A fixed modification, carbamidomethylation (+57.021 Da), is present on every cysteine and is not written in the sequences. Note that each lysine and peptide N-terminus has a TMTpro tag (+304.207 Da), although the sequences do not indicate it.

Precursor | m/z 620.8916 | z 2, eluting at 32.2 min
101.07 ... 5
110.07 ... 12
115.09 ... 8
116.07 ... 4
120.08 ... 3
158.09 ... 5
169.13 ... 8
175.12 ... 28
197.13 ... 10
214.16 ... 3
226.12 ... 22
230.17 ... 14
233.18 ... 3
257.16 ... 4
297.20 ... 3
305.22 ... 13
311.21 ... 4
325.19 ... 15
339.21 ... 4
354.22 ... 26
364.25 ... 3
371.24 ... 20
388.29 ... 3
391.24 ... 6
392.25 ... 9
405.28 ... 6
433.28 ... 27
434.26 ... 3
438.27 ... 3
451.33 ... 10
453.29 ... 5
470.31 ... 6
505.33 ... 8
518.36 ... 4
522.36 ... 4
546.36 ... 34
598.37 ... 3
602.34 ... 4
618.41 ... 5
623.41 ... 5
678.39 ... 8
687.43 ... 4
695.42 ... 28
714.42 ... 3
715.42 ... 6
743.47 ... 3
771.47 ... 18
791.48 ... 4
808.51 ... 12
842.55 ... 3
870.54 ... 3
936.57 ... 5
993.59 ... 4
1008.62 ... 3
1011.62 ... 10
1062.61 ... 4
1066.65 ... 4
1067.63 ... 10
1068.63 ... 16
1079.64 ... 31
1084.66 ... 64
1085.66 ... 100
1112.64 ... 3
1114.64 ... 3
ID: QLPQVPVR - 0.99
PTMs: only the fixed ones
Chemical formula: C50[13C]7H98N14[15N]2O14
Monoisotopic mass: 1239.7624 Da
Precursor mass error: +5.0 ppm
Bond coverage: 6 of 7
Source protein: Regulating synaptic membrane exocytosis protein 1 (Rims1, Q99NE5)
Neutral mass: 1239.769 Da
Order not fixed by the main ion series: P6-V7
Fragment ions: 101.07 -> imm. Q, 158.09 -> y1-NH3, 175.12 -> y1, 257.16 -> y2-NH3, 305.22 -> intact tag, 325.19 -> int. PQV, 339.21 -> int. LPQ, 354.22 -> y3-NH3, 371.24 -> y3, 405.28 -> a1, 433.28 -> b1, 438.27 -> int. LPQV, 453.29 -> y4-NH3, 470.31 -> y4, 518.36 -> a2, 546.36 -> b2, 598.37 -> y5, 678.39 -> y6-NH3, 695.42 -> y6, 743.47 -> a4, 771.47 -> b4, 791.48 -> y7-NH3, 808.51 -> y7, 842.55 -> a5, 870.54 -> b5

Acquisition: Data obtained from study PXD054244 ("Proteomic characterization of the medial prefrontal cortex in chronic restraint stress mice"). The sample was sourced from Mus musculus. Conditions of this sample: material: medial prefrontal cortex. The protease here was trypsin. The instrument used was Orbitrap Fusion Lumos.